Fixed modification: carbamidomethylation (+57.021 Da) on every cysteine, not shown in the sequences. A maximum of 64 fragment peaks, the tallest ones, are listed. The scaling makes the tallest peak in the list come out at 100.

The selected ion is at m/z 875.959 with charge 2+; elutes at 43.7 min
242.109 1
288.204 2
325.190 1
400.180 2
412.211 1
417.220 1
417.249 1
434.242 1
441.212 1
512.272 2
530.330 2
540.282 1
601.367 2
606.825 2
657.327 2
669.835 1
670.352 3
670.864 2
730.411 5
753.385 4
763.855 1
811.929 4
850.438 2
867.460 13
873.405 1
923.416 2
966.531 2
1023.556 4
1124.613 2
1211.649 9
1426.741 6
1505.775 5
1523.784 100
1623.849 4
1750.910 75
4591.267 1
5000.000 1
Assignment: AGVPSGASTGVHEALELR
Confidence in the match: almost certain
Molecular formula: C74H123N23O26
Bonds covered: 14 of 17
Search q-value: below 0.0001
Stretches of unproven order: A1-G2, G6-A7, L17-R18
Peaks accounted for:
288.20 → y2
325.19 → b4
400.18 → int. PSGAS
412.21 → b5
417.25 → y3
530.33 → y4
540.28 → b7
601.37 → y5
670.35 → y13^2+
730.41 → y6
753.39 → y15-18^2+
811.93 → y16^2+
850.44 → y7-17
867.46 → y7
966.53 → y8
1023.56 → y9
1124.61 → y10
1211.65 → y11
1426.74 → y14
1505.78 → y15-18
1523.78 → y15
1750.91 → p

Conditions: The sample originates from Adineta vaga. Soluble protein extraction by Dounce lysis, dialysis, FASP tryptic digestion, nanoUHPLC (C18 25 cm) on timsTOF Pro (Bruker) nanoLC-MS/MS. Sample conditions: material: whole animal soluble protein extract. Digestion protease: trypsin. The mass spectrometer used for acquisition was timsTOF Pro.